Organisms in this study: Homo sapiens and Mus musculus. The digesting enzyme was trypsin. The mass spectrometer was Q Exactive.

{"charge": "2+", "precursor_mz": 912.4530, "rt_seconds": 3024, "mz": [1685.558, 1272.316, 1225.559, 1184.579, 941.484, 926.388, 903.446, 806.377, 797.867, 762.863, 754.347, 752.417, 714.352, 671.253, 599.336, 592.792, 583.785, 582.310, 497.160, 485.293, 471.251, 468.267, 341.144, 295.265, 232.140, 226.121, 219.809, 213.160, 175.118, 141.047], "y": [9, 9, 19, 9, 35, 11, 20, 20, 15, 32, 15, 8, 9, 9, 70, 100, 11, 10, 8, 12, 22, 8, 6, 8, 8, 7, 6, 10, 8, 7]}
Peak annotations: 175.118 [y1 +R], 232.140 [y2 +G], 485.293 [y4 +PR], 599.336 [y5 +N], 714.352 [y6 +D], 941.484 [y8 +VQ], 471.251 [y8++], 1184.579 [y10 +QD], 592.792 [y10++], 762.863 [y13++ +PQD], 806.377 [y14++ +S], 213.160 [b2 +VL], 1225.559 [b11], 468.267 [y4-NH3], 582.310 [y5-NH3], 583.785 [y10-H2O++], 754.347 [y13-NH3++], 797.867 [y14-NH3++], 903.446 [precursor-H2O++], 341.144 [int PQD]
Peptide candidates: {"VLSPQDQDVQDNPRGR": "99%"}
PTMs: none
Molecular formula: C74H122N26O28
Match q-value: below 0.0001
Protein match: 12S rRNA N(4)-cytidine methyltransferase METTL15 (METTL15, A6NJ78)
Protein's organism: Homo sapiens
Precursor neutral mass: 1822.891 Da